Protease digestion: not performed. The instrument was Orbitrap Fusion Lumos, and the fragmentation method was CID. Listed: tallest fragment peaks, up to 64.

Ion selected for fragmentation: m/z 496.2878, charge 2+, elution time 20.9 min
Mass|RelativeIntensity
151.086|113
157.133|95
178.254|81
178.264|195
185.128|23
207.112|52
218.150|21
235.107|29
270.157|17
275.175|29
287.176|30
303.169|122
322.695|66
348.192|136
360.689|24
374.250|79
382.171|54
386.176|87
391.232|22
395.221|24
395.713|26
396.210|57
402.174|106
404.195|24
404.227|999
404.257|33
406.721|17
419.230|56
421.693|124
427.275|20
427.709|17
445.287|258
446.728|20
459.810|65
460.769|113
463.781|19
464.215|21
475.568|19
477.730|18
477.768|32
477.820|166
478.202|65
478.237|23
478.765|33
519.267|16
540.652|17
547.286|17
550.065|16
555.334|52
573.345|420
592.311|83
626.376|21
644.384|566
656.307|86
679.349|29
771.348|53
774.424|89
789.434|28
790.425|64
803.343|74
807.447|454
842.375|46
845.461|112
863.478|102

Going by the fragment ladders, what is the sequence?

The precursor at m/z 496.2878, charge 2+, has a neutral mass of 990.561 Da.

y series (read from the C-terminus; start 19.018, water plus a proton):
y2 218.150: +199.132 = a gap, perhaps A + K
y3 374.250: +156.100 = R
y4 445.287: +71.037 = A
y5 573.345: +128.058 = Q
y6 644.384: +71.039 = A
y7 807.447: +163.063 = Y
Between the last y ion and the whole peptide (MH+): 184.12 = a gap, perhaps A + L/I

b ions read from the N-terminal end; the starting point is a proton (1.007):
b2 185.128: +184.121 = a gap, perhaps A + L/I
b3 348.192: +163.064 = Y
b4 419.230: +71.038 = A
b5 547.286: +128.056 = Q
b7 774.424: +227.138 = a gap, perhaps A + R, or L/I + N, or Q + V
b8 845.461: +71.037 = A
Last b ion to whole peptide (MH+, less water): 128.10 = K

So far the sequence reads [gap 184.121]YAQARAK, with masses in place of the unread parts.

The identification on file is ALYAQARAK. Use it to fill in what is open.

184.121: AL, 184.121 by calculation
Peptide mass: 990.561 Da (calculated).

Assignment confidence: confident, 99%
Interpreted peaks: 218.150 = y2, 374.250 = y3, 445.287 = y4, 573.345 = y5, 287.176 = y5(2+), 644.384 = y6, 322.695 = y6(2+), 807.447 = y7, 404.227 = y7(2+), 460.769 = y8(2+), 185.128 = b2, 348.192 = b3, 419.230 = b4, 547.286 = b5, 774.424 = b7, 845.461 = b8, 427.275 = y4-H2O, 790.425 = y7-NH3, 395.713 = y7-NH3(2+), 157.133 = a2, 391.232 = a4, 207.112 = internal YA-CO, 235.107 = internal YA